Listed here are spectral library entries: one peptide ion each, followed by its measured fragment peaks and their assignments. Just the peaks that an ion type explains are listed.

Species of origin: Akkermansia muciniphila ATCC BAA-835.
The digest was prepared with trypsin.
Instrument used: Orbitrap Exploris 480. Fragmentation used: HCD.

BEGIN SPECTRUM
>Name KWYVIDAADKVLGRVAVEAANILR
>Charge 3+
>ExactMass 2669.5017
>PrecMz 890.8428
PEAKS
136.076;4 [Imm-Y],
159.092;10 [Imm-W],
175.119;9 [y1],
298.154;15 [b2-17],
315.183;8 [b2],
322.155;5 [internal-WY-28],
350.149;6 [internal-WY],
449.218;5 [internal-WYV],
460.235;5 [b3-18],
478.244;9 [b3],
577.314;13 [b4],
657.398;4 [y6],
690.397;9 [b5],
691.410;5 [y13(2+)],
786.121;7 [y22(3+)],
786.449;17 [y7],
804.999;24 [y15(2+)],
848.147;16 [y23(3+)],
848.476;28 [y23(3+) 13C],
862.502;5 [y16(2+)],
884.835;6 [p-18(3+)],
885.168;20 [p-17(3+)],
898.029;9 [y17(2+)],
933.547;25 [y18(2+)],
991.064;37 [y19(2+)],
1047.610;56 [y20(2+)],
1097.147;38 [y21(2+)],
1170.169;4 [y22-17(2+)],
1178.669;63 [y22(2+)],
1179.173;100 [y22(2+) 13C],
1271.723;21 [y23(2+)]
END SPECTRUM
ID confidence: secure, 99%

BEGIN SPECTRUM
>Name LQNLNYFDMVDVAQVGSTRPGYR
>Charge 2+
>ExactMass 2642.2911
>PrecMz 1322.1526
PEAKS
175.119;21 [y1],
228.135;4 [internal-NL],
242.150;10 [b2],
338.184;3 [y2],
356.193;15 [b3],
441.281;5 [a4],
469.276;7 [b4],
475.231;4 [y4-17],
492.256;39 [y4],
566.293;6 [b5-17],
583.323;7 [b5],
645.849;35 [y12(2+)],
729.357;8 [b6-17],
746.381;12 [b6],
818.417;100 [y15(2+)],
867.423;4 [y16-17(2+)],
876.434;23 [b7-17],
893.450;12 [b7],
975.505;6 [y9-17],
992.535;5 [y9],
1008.480;18 [b8],
1030.994;5 [y18(2+)],
1031.493;7 [y18(2+) 13C],
1088.015;4 [y19(2+)],
1103.558;6 [y10-17],
1120.575;4 [y10],
1122.504;3 [b9-17],
1144.567;4 [y20(2+)],
1174.606;9 [y11-17],
1191.628;7 [y11],
1201.591;6 [y21(2+)],
1238.592;4 [b10],
1272.673;4 [y12-18],
1273.681;7 [y12-17],
1290.690;68 [y12],
1313.164;17 [p-18(2+)],
1313.651;66 [p-17(2+)],
1336.599;3 [b11-17],
1353.621;19 [b11],
1388.704;9 [y13-17],
1405.719;4 [y13],
1635.827;16 [y15],
1733.837;4 [b15-17]
END SPECTRUM
ID confidence: secure, 99%

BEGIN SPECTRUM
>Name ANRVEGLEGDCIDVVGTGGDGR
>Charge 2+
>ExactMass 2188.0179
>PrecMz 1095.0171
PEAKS
112.087;3 [Imm-R-17],
157.108;3 [y1-18],
158.092;3 [a2],
175.119;9 [y1],
232.140;100 [y2],
325.161;5 [b3-17],
342.187;9 [b3],
441.256;3 [b4],
444.189;3 [y5-17],
461.213;5 [y5],
562.263;3 [y6],
570.299;30 [b5],
602.251;8 [y7-17],
619.279;13 [y7],
701.323;4 [y8-17],
718.353;8 [y8],
740.407;3 [b7],
817.417;70 [y9],
841.451;3 [a8],
869.450;22 [b8],
932.441;5 [y10],
1002.489;4 [y20(2+)],
1041.498;45 [b10],
1045.541;4 [y11],
1086.028;30 [p-18(2+)],
1086.517;67 [p-17(2+)],
1148.538;38 [y12],
1320.577;16 [y14],
1372.619;49 [b13],
1449.636;4 [y15],
1471.710;5 [b14],
1619.748;12 [y17],
1957.902;15 [b20],
1958.889;20 [b20 13C]
END SPECTRUM
ID confidence: secure, 99%